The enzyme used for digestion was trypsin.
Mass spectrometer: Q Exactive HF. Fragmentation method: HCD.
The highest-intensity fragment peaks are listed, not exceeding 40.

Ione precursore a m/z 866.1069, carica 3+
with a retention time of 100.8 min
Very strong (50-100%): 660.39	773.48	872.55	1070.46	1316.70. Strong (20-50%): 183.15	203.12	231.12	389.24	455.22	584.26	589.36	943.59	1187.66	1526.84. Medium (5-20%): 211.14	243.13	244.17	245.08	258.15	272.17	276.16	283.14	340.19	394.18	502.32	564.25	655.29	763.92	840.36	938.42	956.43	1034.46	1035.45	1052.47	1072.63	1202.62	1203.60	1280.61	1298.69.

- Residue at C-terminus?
  It is lysine (K).

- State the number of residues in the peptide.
  23 residues in total.

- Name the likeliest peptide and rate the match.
    MVYSTC[+71.0371]SLNPIEDEAVIASLLEK | near certain

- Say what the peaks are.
  m/z 276.16: y2
m/z 389.24: y3
m/z 502.32: y4
m/z 589.36: y5
m/z 660.39: y6
m/z 773.48: y7
m/z 872.55: y8
m/z 943.59: y9
m/z 1072.63: y10
m/z 1187.66: y11
m/z 1316.70: y12
m/z 1526.84: y14
m/z 763.92: y14(2+)
m/z 231.12: b2
m/z 394.18: b3
m/z 956.43: b8
m/z 1070.46: b9
m/z 1280.61: b11
m/z 258.15: y2-H2O
m/z 1298.69: y12-H2O
m/z 564.25: b5-H2O
m/z 938.42: b8-H2O
m/z 1052.47: b9-H2O
m/z 203.12: a2
m/z 183.15: int PI-CO
m/z 211.14: int PI
m/z 243.13: int IE
m/z 245.08: int ED
m/z 340.19: int PIE
m/z 455.22: int PIED
m/z 584.26: int PIEDE
m/z 655.29: int PIEDEA

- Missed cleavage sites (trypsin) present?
  Count: 0.